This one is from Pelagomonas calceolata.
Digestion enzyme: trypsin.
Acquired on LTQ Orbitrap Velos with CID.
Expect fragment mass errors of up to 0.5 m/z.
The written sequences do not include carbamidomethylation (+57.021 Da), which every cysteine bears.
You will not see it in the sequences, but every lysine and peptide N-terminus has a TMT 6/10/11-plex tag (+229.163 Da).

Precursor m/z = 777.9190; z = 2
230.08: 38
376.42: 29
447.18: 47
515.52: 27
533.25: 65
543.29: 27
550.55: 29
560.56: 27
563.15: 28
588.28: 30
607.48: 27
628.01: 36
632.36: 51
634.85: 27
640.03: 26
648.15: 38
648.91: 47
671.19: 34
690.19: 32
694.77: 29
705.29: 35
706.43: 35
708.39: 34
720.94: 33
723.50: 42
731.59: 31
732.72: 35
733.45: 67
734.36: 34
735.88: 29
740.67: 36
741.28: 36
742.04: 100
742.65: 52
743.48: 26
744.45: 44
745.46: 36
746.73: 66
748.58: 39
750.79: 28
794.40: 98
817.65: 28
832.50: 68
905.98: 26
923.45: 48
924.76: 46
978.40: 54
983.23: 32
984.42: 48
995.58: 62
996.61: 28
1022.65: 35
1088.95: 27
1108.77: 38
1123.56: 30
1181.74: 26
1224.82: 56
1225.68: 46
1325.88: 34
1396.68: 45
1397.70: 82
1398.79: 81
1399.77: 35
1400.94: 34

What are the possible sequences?
TTTVEAYIAGSGR, probability 99%

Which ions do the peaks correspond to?
y(4) = 376.42, y(5) = 447.18, b(3)-H2O = 515.52, b(3) = 533.25, y(6)-NH3 = 543.29, y(6) = 560.56, b(4) = 632.36, y(7) = 723.50, y(8) = 794.40, b(6) = 832.50, y(9) = 923.45, b(7) = 995.58, b(7)+i = 996.61, y(10) = 1022.65, b(8) = 1108.77, y(11) = 1123.56, y(12) = 1224.82, y(12)+i = 1225.68

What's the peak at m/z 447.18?
The ion at m/z 447.18 is y(5), corresponding to the last 5 residues (AGSGR), charge 1+.

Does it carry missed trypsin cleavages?
Count: 0.

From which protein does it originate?
proline--tRNA ligase (PCAL00307_LOCUS8096, A0A7S4E688), residues 482 to 494 (shared; other genes: 1).